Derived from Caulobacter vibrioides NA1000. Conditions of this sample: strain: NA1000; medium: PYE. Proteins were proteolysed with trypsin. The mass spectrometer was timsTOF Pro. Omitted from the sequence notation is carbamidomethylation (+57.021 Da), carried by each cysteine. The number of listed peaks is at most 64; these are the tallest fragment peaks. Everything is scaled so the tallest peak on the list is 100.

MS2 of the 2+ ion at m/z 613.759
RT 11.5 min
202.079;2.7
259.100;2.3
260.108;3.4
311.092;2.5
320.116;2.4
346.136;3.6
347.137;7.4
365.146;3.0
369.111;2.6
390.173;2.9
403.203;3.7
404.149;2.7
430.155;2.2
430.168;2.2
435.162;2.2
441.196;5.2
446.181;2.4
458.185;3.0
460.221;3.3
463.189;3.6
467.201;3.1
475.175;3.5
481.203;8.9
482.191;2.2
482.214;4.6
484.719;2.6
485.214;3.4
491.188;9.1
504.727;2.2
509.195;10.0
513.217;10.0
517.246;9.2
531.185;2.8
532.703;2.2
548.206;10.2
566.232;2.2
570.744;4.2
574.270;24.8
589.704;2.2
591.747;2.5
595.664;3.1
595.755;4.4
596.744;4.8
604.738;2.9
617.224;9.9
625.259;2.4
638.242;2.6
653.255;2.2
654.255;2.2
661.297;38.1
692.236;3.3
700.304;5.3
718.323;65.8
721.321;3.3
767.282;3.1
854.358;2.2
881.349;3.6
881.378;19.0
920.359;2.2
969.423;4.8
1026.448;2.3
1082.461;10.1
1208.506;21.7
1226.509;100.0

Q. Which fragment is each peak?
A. 403.203 is y5, 460.221 is y6, 517.246 is y7, 574.270 is y8, 661.297 is y9, 718.323 is y10, 881.378 is y11, 441.196 is y11^2, 484.719 is y12^2, 513.217 is y13^2, 1082.461 is y14, 202.079 is b3, 259.100 is b4, 346.136 is b5, 509.195 is b6, 566.232 is b7, 653.255 is b8, 767.282 is b10, 881.349 is b12, 700.304 is y10-H2O, 491.188 is b6-H2O, 548.206 is b7-H2O, 920.359 is b13-H2O, 481.203 is a6, 625.259 is a8, 1226.509 is parent, 365.146 is int. GGSY

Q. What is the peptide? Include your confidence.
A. SGGGSYGSGGGGGGGR
Conf.: very strong

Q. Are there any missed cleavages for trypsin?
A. The peptide contains none.

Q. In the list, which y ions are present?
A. y5, y6, y7, y8, y9, y10, y11, y12, y13 and y14.

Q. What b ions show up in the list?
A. b3, b4, b5, b6, b7, b8, b10 and b12.

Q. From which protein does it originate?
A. Keratin, type II cytoskeletal 1 (KRT1, P04264, Homo sapiens), residues 534 to 549.